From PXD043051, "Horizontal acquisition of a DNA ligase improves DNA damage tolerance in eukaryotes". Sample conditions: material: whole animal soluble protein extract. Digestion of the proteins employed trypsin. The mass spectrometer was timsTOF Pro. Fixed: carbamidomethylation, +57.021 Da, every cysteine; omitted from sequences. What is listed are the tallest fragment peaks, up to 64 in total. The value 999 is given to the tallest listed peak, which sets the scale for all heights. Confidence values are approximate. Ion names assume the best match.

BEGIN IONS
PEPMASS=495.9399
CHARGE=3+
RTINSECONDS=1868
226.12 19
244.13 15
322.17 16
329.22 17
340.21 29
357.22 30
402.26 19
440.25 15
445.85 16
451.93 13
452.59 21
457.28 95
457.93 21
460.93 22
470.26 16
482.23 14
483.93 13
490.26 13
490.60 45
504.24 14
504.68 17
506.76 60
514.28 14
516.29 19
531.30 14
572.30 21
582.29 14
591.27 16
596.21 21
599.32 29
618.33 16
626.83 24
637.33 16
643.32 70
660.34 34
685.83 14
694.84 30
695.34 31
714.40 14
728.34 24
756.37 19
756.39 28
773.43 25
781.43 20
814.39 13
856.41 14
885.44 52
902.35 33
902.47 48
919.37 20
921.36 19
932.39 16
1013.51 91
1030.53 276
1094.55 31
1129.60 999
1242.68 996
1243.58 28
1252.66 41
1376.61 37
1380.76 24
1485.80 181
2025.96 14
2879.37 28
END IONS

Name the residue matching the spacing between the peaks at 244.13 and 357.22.
With a residue mass of 113.08, leucine or isoleucine (L/I) matches the gap of 113.09.

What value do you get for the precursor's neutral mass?
That works out to 1484.798 Da: (m/z − 1.00728) × 3.

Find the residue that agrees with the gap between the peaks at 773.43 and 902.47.
They sit 129.04 apart, and that matches glutamate (E) (residue mass 129.04).

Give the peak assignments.
y4 = 531.30, y5 = 660.34, y6 = 773.43, y7 = 902.47, y8 = 1030.53, y9 = 1129.60, y10 = 1242.68, b2 = 244.13, b3 = 357.22, y4-17 = 514.28, y5-17 = 643.32, y6-17 = 756.39, y7-17 = 885.44, y8-17 = 1013.51, y8-18(2+) = 506.76, b2-18 = 226.12, parent-17(3+) = 490.26, parent = 1485.80, int. IVQE = 470.26

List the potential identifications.
DKIVQEIEEARR - 0.99

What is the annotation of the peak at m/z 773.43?
The ion observed at m/z 773.43 is y6. It represents the last 6 residues (IEEARR), charge 1+.